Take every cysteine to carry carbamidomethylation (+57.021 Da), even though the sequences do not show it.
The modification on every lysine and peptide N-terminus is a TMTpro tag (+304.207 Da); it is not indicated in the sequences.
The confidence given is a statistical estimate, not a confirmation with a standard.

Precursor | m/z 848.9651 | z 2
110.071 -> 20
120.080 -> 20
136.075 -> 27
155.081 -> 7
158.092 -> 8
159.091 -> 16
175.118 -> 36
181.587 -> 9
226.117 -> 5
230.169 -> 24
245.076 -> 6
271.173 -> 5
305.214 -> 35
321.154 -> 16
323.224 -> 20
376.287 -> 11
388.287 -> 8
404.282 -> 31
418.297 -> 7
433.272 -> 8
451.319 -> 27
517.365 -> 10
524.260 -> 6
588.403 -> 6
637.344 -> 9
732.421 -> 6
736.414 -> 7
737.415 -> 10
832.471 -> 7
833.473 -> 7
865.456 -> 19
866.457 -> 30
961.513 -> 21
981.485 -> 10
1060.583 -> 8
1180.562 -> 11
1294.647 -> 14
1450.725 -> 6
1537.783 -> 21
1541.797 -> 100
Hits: {"VIAEDEVLWYR": 0.99}
Mods: only the fixed ones; Formula: C73[13C]7H122N16[15N]2O22; Error: -0.0 ppm; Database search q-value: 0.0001; Protein: F-box/WD repeat-containing protein 8 (Fbxw8, Q8BIA4); Location: 148-158; Species: Mus musculus; Measured neutral mass: 1695.916 Da
Peak annotations:
m/z 175.118: y1
m/z 524.260: y3
m/z 637.344: y4
m/z 736.414: y5
m/z 865.456: y6
m/z 1180.562: y9
m/z 404.282: b1
m/z 517.365: b2
m/z 588.403: b3
m/z 832.471: b5
m/z 961.513: b6
m/z 1060.583: b7
m/z 158.092: y1-NH3
m/z 321.154: y2-NH3
m/z 376.287: a1
m/z 136.075: imm(Y)
m/z 159.091: imm(W)
m/z 305.214: tag ion
m/z 833.473: b5 M+1

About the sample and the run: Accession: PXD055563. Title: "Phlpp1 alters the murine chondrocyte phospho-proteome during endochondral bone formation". The sample under study is from Mus musculus. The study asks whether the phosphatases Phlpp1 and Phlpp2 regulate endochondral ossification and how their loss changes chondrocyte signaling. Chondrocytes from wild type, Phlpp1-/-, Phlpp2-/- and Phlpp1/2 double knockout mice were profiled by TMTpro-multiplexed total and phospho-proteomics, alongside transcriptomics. Conditions of this sample: material: chondrocytes; extract: total protein (unenriched); fraction: 11. The proteins underwent trypsin digestion. The measurements were made on Orbitrap Fusion Lumos.